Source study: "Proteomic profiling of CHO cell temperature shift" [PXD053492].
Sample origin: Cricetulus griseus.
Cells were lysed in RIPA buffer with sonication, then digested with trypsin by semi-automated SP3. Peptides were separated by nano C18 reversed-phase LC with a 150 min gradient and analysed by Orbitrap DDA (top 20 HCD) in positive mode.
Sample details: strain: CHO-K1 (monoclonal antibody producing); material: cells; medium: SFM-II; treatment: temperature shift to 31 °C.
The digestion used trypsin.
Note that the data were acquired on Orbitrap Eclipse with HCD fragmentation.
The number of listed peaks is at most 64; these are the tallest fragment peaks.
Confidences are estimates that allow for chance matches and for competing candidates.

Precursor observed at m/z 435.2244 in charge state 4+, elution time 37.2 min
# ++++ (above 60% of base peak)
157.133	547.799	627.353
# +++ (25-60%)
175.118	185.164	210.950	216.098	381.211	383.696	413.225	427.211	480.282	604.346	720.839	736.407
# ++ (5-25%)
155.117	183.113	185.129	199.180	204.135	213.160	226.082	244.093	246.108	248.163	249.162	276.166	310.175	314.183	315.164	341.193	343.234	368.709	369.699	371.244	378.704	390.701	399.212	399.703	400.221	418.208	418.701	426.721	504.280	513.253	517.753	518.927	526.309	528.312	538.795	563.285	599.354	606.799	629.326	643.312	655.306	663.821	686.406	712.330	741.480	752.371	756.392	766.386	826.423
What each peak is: y2 = 204.135 | y3 = 341.193 | y7++ = 413.225 | y9++ = 563.285 | y10++ = 606.799 | y12++ = 720.839 | b2 = 185.129 | y11-NH3++ = 655.306 | y12-NH3++ = 712.330 | a2 = 157.133
Candidate: ALLNNSHYYHLAHGK
Confidence: 0.99
Molecular formula: C79H116N24O21; Theoretical neutral mass: 1736.8747 Da; Error: -3.6 ppm; Matched intensity: 16%; Neutral mass: 1736.868 Da